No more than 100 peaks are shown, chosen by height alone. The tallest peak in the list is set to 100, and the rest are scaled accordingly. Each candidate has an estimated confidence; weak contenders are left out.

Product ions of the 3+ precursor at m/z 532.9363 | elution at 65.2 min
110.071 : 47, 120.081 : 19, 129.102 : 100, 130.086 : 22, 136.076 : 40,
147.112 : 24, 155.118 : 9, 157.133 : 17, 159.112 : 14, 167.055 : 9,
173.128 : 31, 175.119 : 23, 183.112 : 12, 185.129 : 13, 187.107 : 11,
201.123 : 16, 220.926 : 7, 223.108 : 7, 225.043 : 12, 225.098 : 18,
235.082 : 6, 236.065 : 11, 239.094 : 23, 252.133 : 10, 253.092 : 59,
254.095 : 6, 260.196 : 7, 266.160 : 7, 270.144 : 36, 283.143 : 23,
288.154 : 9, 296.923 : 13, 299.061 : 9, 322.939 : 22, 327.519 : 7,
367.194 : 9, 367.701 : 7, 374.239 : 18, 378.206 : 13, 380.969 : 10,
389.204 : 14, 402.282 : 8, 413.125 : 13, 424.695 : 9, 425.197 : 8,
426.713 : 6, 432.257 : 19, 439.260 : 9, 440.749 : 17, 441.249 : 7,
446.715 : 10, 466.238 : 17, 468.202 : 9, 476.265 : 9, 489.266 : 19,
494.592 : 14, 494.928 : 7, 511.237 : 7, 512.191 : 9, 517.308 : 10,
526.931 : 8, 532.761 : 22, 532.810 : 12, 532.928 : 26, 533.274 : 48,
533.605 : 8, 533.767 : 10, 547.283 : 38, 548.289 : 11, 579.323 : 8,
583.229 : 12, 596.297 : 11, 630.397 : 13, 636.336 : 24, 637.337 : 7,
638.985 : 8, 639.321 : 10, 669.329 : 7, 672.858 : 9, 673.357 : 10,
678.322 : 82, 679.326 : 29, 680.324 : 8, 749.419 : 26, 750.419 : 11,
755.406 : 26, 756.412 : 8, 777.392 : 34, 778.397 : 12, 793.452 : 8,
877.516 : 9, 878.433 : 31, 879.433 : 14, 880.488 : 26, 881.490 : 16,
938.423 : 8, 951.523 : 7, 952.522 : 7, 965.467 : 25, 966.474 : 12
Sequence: DHC(+57.02)VAHKLFN(+0.98)NLK
Conf.: 98%
PTMs: carbamidomethylation on C3 and deamidation on N10 | Formula: C70H109N21O20S | Intensity explained: 32% | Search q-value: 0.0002
Ions assigned:
* 147.112 = y1+
* 260.196 = y2+
* 374.239 = y3+
* 489.266 = y4+
* 636.336 = y5+
* 749.419 = y6+
* 877.516 = y7+
* 439.260 = y7++
* 672.858 = y11++
* 494.592 = y12+++
* 253.092 = b2+
* 413.125 = b3+
* 512.191 = b4+
* 583.229 = b5+
* 424.695 = b7++
* 129.102 = y1-H2O+
* 130.086 = y1-NH3+
* 235.082 = b2-H2O+
* 225.098 = a2+
* 526.931 = precursor-H2O+++
* 468.202 = int HC(+57.02)VA
* 110.071 = immonium H
* 120.081 = immonium F
* 254.095 = b2+ 13C
* 425.197 = b7++ 13C
* 494.928 = y12+++ 13C
* 637.337 = y5+ 13C
* 673.357 = y11++ 13C
* 750.419 = y6+ 13C

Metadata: The study covers Homo sapiens and Mus musculus. Protease for the digest: trypsin. Instrument | Q Exactive.